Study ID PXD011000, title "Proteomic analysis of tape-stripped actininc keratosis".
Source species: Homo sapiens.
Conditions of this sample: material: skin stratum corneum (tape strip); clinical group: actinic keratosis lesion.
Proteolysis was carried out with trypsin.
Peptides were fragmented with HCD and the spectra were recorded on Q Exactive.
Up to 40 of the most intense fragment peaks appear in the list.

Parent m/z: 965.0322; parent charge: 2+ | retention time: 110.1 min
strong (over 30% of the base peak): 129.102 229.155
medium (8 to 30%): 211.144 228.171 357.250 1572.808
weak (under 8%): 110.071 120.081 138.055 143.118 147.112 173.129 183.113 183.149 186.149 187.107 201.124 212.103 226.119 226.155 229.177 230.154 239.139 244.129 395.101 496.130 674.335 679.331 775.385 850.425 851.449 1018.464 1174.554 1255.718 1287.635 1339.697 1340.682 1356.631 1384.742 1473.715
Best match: ISTDKETNEGVLSVVKPL
Confidence: secure, 99%
Close rivals: none close
Matched intensity: 42%
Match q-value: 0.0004
Source protein: Desmocollin-3 (DSC3, Q14574)
Residues: 406-423
Residues the ladder does not order: I1-S2, T3-K5, N8-E9, G10-V11, S13-V14, P17-L18
Assigned peaks:
229.155  y2
357.250  y3
1255.718  y12
1384.742  y13
201.124  b2
674.335  b6
775.385  b7
1018.464  b9
1174.554  b11
1287.635  b12
1473.715  b14
1572.808  b15
211.144  y2-H2O
183.113  b2-H2O
679.331  b13-NH3++
173.129  a2